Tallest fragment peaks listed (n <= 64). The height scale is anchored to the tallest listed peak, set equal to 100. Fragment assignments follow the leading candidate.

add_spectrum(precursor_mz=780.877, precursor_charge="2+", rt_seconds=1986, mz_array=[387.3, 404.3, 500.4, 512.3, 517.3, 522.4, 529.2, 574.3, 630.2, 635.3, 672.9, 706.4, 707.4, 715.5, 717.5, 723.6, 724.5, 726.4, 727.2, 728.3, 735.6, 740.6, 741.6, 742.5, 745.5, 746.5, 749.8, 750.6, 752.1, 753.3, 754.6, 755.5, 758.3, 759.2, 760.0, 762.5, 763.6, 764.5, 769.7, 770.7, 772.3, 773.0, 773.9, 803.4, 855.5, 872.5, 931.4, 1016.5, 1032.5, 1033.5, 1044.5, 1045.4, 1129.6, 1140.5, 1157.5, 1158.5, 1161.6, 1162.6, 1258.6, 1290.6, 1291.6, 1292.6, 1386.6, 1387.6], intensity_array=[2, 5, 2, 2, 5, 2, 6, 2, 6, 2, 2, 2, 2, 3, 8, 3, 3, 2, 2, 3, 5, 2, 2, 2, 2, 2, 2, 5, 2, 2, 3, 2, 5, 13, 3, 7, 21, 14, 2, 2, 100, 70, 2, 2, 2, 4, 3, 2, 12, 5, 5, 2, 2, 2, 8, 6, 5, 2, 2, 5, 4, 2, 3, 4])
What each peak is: 772.3 -> prec-18^2, 1032.5 -> y8, 1157.5 -> b9, 529.2 -> b4, 1158.5 -> b9 isotope, 1161.6 -> y9, 517.3 -> y4, 1033.5 -> y8 isotope, 404.3 -> y3, 1044.5 -> b8, 1290.6 -> y10, 1291.6 -> y10 isotope, 872.5 -> y7, 1387.6 -> b11 isotope, 1386.6 -> b11, 931.4 -> b7, 1045.4 -> b8 isotope, 1140.5 -> b9-17, 387.3 -> y3-17, 803.4 -> b6, 512.3 -> b4-17, 1258.6 -> b10, 500.4 -> y4-17, 1162.6 -> y9 isotope
Proposed peptide: NREEC[Carbamidomethyl]NQLLTQR [0.99]
Modifications: carbamidomethylation on C5; Elemental formula: C61H105N23O23S; Bonds covered: 10 of 11; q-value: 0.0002; Protein match: Selenoprotein F/M domain-containing protein (A0A8W8JX33); Protein positions: 108-119; Stretches of unproven order: N1-R2

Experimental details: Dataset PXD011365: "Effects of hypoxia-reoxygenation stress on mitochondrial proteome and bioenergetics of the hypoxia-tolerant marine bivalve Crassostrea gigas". Origin (species): Magallana gigas. Conditions of this sample: material: gill mitochondria; extract: phosphoprotein-enriched mitochondrial proteins. The sample was digested using trypsin. Peptides were fragmented with CID. The fragment scans are low resolution (about ±0.5 m/z).